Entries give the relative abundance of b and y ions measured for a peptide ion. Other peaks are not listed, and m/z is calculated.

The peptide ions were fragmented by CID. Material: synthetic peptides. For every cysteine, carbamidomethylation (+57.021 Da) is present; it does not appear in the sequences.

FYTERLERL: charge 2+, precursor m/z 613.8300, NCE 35
288.20 29 y2+
311.14 11 b2+
343.72 46 y5++
349.17 1 b5++
408.24 5 y6++
412.19 8 b3+
417.25 14 y3+
458.76 8 y7++
530.33 32 y4+
540.30 16 y8++
541.23 3 b4+
548.28 100 b8++
686.43 3 y5+
697.33 13 b5+
810.41 8 b6+
815.47 1 y6+
916.52 3 y7+
939.46 68 b7+
1079.58 1 y8+
1095.56 1 b8+

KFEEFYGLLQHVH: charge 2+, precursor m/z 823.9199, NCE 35
255.15 7 y2+
276.17 5 b2+
392.20 23 y3+
402.23 1 y7++
405.21 8 b3+
451.21 1 b7++
483.76 1 y8++
520.26 15 y4+
534.26 11 b4+
557.30 3 y9++
564.29 2 b9++
621.82 5 y10++
628.32 1 b10++
633.35 47 y5+
681.32 23 b5+
686.34 12 y11++
696.85 97 b11++
746.39 95 b12++
746.43 95 y6+
759.87 71 y12++
803.45 88 y7+
844.39 30 b6+
901.41 10 b7+
966.52 70 y8+
1014.49 48 b8+
1113.58 46 y9+
1127.58 48 b9+
1242.63 26 y10+
1255.64 52 b10+
1371.67 23 y11+
1392.69 30 b11+
1491.76 100 b12+
1518.74 11 y12+

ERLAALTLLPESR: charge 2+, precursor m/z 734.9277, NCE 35
262.15 39 y2+
286.15 5 b2+
357.71 1 y6++
378.22 1 b7++
391.19 1 y3+
399.24 2 b3+
408.23 1 y7++
434.77 1 b8++
470.27 3 b4+
488.25 18 y4+
491.31 1 b9++
500.30 1 y9++
541.31 3 b5+
592.36 1 y11++
601.33 8 y5+
604.36 2 b11++
647.87 1 b12++
654.39 3 b6+
670.41 100 y12++
714.41 10 y6+
755.44 2 b7+
815.46 15 y7+
868.53 8 b8+
928.55 11 y8+
981.61 32 b9+
999.58 10 y9+
1070.62 11 y10+
1078.66 6 b10+
1183.70 20 y11+
1207.70 55 b11+
1294.74 5 b12+
1339.81 1 y12+

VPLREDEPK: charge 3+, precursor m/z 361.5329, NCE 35
147.11 1 y1+
187.11 1 y3++
197.13 2 b2+
233.66 1 b4++
244.17 13 y2+
244.62 13 y4++
298.18 1 b5++
309.14 1 y5++
310.21 1 b3+
355.70 1 b6++
373.21 1 y3+
387.19 1 y6++
420.22 21 b7++
443.74 21 y7++
466.31 1 b4+
468.74 1 b8++
488.24 1 y4+
492.26 100 y8++
595.36 1 b5+
617.28 1 y5+
710.38 1 b6+
773.38 1 y6+
839.43 1 b7+

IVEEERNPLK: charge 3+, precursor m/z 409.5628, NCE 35
147.11 1 y1+
179.13 1 y3++
213.16 7 b2+
236.15 1 y4++
260.20 1 y2+
314.20 1 y5++
342.20 1 b3+
357.25 1 y3+
378.70 6 b6++
378.72 6 y6++
435.72 1 b7++
443.24 2 y7++
471.24 1 b4+
471.29 1 y4+
484.25 1 b8++
507.76 100 y8++
540.79 1 b9++
557.30 23 y9++
600.29 1 b5+
627.39 1 y5+
756.39 1 b6+
756.44 1 y6+
870.43 1 b7+
885.48 1 y7+
967.48 1 b8+

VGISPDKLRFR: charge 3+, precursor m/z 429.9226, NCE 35
157.10 6 b2+
175.12 2 y1+
270.18 3 b3+
296.19 1 y4++
322.19 1 y2+
349.20 1 b7++
357.21 3 b4+
360.24 23 y5++
417.75 5 y6++
454.27 1 b5+
466.28 25 y7++
478.29 1 y3+
483.79 1 b9++
509.79 78 y8++
557.32 4 b10++
566.34 49 y9++
569.29 3 b6+
591.37 1 y4+
594.85 100 y10++
697.39 1 b7+
719.47 1 y5+
810.47 1 b8+
931.55 1 y7+
1018.58 1 y8+

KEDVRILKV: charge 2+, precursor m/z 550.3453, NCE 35
246.18 9 y2+
258.14 3 b2+
314.67 2 b5++
314.73 2 y5++
359.27 2 y3+
364.26 3 y6++
371.22 2 b6++
373.17 12 b3+
427.76 9 b7++
472.24 5 b4+
472.35 5 y4+
486.30 14 y8++
491.81 100 b8++
628.34 9 b5+
628.45 9 y5+
727.52 25 y6+
741.43 5 b6+
842.55 24 y7+
854.51 31 b7+
971.59 18 y8+
982.60 2 b8+

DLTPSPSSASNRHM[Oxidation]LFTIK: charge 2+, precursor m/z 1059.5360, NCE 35
330.17 2 b3+
361.24 5 y3+
427.22 2 b4+
508.31 6 y4+
514.25 1 b5+
588.32 2 y9++
607.29 1 b12++
611.30 1 b6+
621.40 5 y5+
631.84 2 y10++
698.34 4 b7+
749.34 5 b14++
754.39 1 y13++
768.43 5 y6+
785.37 3 b8+
802.91 7 y14++
805.88 6 b15++
846.43 3 y15++
856.40 3 b9+
879.42 13 b16++
894.96 55 y16++
905.49 4 y7+
929.94 12 b17++
943.44 2 b10+
945.48 33 y17++
986.48 32 b18++
1002.02 100 y18++
1175.64 2 y9+
1213.58 5 b12+
1262.67 4 y10+
1333.70 4 y11+
1350.64 10 b13+
1420.74 2 y12+
1497.68 4 b14+
1604.82 3 y14+
1610.76 7 b15+
1757.83 4 b16+
1788.91 2 y16+
1971.96 1 b18+

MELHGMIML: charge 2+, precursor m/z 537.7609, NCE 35
256.12 1 b4++
261.09 3 b2+
263.14 4 y2+
350.15 1 b6++
351.18 1 y6++
374.17 1 b3+
376.23 1 y3+
407.72 19 y7++
472.21 100 b8++
472.24 100 y8++
507.27 7 y4+
511.23 3 b4+
568.25 1 b5+
699.30 2 b6+
701.35 1 y6+
812.38 9 b7+
814.43 7 y7+
943.42 12 b8+
943.47 12 y8+

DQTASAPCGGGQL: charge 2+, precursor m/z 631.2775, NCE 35
244.09 3 b2+
260.16 4 y2+
317.18 1 y3+
345.14 2 b3+
374.20 2 y4+
416.18 7 b4+
431.22 4 y5+
503.21 21 b5+
574.25 55 b6+
591.26 2 y6+
671.30 2 b7+
688.31 100 y7+
759.35 35 y8+
831.33 5 b8+
846.38 19 y9+
888.35 1 b9+
917.41 4 y10+
945.37 2 b10+
1002.39 1 b11+
1018.46 1 y11+
1130.45 1 b12+